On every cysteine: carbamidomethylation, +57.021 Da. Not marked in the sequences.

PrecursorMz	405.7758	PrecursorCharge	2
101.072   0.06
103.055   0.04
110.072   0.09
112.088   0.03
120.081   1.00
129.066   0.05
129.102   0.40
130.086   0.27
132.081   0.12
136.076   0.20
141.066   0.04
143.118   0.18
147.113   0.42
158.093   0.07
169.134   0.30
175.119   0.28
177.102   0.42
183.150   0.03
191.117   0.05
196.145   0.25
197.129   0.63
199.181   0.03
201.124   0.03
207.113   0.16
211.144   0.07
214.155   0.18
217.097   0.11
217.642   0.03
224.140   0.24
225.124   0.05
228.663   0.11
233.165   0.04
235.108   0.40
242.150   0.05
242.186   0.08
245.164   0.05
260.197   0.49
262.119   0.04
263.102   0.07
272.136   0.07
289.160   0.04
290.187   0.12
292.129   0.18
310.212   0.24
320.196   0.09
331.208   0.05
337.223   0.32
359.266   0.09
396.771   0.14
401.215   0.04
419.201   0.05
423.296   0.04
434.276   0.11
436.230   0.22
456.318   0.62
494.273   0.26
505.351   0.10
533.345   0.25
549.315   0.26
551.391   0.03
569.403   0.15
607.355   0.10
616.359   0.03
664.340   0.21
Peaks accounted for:
  147.113 y1
  260.197 y2
  359.266 y3
  456.318 y4
  228.663 y4 2+
  569.403 y5
  242.150 b2
  129.102 y1-H2O
  130.086 y1-NH3
  242.186 y2-H2O
  224.140 b2-H2O
  225.124 b2-NH3
  337.223 b3-H2O
  434.276 b4-H2O
  533.345 b5-H2O
  101.072 a1
  214.155 a2
  396.771 precursor-H2O 2+
  310.212 int. LPV
  423.296 int. LLPV
Hits:
  QLLPVLK (very strong)
Chemical formula: C39H71N9O9; Monoisotopic mass: 809.5375 Da; Intensity explained: 39%; Backbone bonds with an ion: 5 of 6; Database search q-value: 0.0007

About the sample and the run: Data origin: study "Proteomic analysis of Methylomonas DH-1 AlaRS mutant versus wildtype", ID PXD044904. Origin (species): Methylomonas sp. Conditions of this sample: strain: DH-1; material: cells; medium: nitrate mineral salts medium with 20% methane. Proteolysis was carried out with trypsin. Fragmentation by HCD; spectra measured on Q Exactive Plus.